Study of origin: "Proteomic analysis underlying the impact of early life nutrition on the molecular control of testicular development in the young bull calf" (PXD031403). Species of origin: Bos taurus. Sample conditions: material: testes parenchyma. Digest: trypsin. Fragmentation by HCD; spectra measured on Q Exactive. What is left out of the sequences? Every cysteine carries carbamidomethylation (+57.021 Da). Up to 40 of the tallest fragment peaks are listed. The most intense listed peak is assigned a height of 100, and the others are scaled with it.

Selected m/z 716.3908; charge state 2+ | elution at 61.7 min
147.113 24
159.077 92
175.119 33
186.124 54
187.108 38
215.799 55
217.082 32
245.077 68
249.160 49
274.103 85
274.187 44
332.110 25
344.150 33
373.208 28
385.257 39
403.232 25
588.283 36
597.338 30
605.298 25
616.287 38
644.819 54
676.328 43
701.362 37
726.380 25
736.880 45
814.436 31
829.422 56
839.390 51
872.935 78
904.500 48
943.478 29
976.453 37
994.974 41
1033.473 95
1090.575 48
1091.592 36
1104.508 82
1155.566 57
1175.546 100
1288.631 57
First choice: NVQSVSIVDTELK
Estimated confidence: low, 60%
Other candidates: none
Precursor neutral mass: 1430.767 Da
Marked peaks: 147.113 is y1; 186.124 is a2; 588.283 is y5-NH3; 904.500 is y8; 1155.566 is b11-NH3
Apparently also in the isolation window: SADESGQALLAAGHYASDEVR [z=3] - 159.077 is b2; 175.119 is y1; 274.103 is b3; 274.187 is y2; 403.232 is y3; 676.328 is y6; 839.390 is y7; 976.453 is y8; 1033.473 is y9; 1104.508 is y10; 1175.546 is y11; 1288.631 is y12